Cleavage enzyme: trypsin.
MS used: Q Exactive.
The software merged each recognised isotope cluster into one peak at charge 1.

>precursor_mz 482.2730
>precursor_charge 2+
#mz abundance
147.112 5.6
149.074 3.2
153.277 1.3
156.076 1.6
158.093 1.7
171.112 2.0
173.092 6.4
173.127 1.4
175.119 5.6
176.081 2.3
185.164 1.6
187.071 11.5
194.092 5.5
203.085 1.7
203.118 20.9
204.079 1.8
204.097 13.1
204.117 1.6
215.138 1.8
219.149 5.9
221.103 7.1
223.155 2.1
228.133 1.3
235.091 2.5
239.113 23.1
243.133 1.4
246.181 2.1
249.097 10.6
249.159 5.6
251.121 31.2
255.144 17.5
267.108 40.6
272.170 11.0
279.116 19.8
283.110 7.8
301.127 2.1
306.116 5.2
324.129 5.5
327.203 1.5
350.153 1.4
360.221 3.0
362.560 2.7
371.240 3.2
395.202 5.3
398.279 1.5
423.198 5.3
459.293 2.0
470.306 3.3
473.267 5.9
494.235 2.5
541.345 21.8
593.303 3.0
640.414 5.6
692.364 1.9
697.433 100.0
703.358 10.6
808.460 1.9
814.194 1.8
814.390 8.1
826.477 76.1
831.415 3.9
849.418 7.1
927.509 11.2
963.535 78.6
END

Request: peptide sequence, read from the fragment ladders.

The precursor at m/z 482.2730, charge 2+, has a neutral mass of 962.531 Da.

y ions, from the C-terminus, starting at water plus a proton (19.018):
y1 175.119: +156.101 = R
y2 272.170: +97.051 = P
y3 371.240: +99.070 = V
y4 470.306: +99.066 = V
y5 541.345: +71.039 = A
y6 640.414: +99.069 = V
y7 697.433: +57.019 = G
y8 826.477: +129.044 = E
Mass difference, last y ion to MH+: 137.06 = H

b-ion series, N-terminus onward, starting at 1.007 (a proton):
b2 267.108: +266.101 = a gap that could be E + H
b3 324.129: +57.021 = G
b4 423.198: +99.069 = V
b5 494.235: +71.037 = A
b6 593.303: +99.068 = V
Last b ion to whole peptide (MH+, less water): 352.23 = a stretch that the mass alone does not identify

The spectrum matches HEGVAVVPR, whose calculated mass is 962.530 Da.

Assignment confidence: confident, 99%
Peaks accounted for: 158.093 (y1-NH3), 171.112 (VA internal), 175.119 (y1), 187.071 (EG internal), 228.133 (GVA internal), 239.113 (a2), 249.097 (b2-H2O), 255.144 (y2-NH3), 267.108 (b2), 272.170 (y2), 306.116 (b3-H2O), 324.129 (b3), 327.203 (GVAV internal), 371.240 (y3), 395.202 (a4), 423.198 (b4), 470.306 (y4), 473.267 (precursor-H2O²⁺), 494.235 (b5), 541.345 (y5), 593.303 (b6), 640.414 (y6), 697.433 (y7), 808.460 (y8-H2O), 826.477 (y8), 963.535 (precursor)